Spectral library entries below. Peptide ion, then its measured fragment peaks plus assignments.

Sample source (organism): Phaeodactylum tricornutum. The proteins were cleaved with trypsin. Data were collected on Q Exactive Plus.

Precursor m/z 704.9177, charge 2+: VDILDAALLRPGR
(101.071,13)
(102.055,14)
(110.072,15)
(112.087,7) Imm-R-NH3
(115.087,6)
(120.081,49)
(127.087,6)
(129.102,37)
(130.086,7)
(136.076,29)
(143.118,11)
(147.113,12)
(157.134,10) int AL-CO
(159.092,10)
(171.113,6)
(173.128,7)
(175.119,29) y(1)
(183.150,8)
(185.128,7) int AL
(185.165,5)
(187.108,9) a(2)
(197.129,7)
(199.180,6)
(200.139,6)
(201.123,16) int DI-CO
(204.134,6)
(211.144,6)
(215.102,13) b(2)
(215.138,10)
(221.128,7)
(228.135,7)
(229.117,8) int DI
(230.077,6)
(243.132,6)
(279.139,7)
(328.186,20) b(3)
(329.192,27) y(3)
(342.205,7)
(427.271,100) y(8)++
(468.265,6) y(4)-NH3
(484.788,7) y(9)++
(485.294,8) y(4)
(541.331,10) y(10)++
(581.354,7) y(5)-NH3
(597.869,83) y(11)++
(627.841,7)
(634.370,11)
(655.380,8) y(12)++
(691.886,13)
(694.441,6) y(6)-NH3
(731.336,6)
(765.474,6) y(7)-NH3
(782.516,6)
(789.892,6)
(812.461,8)
(836.516,7) y(8)-NH3
(851.918,8)
(853.544,7)
(924.951,11)
(951.541,15) y(9)-NH3
(968.563,11) y(9)
(1064.624,8) y(10)-NH3
(1080.642,6) b(10)
(1081.646,7) y(10)
Posterior probability: 99%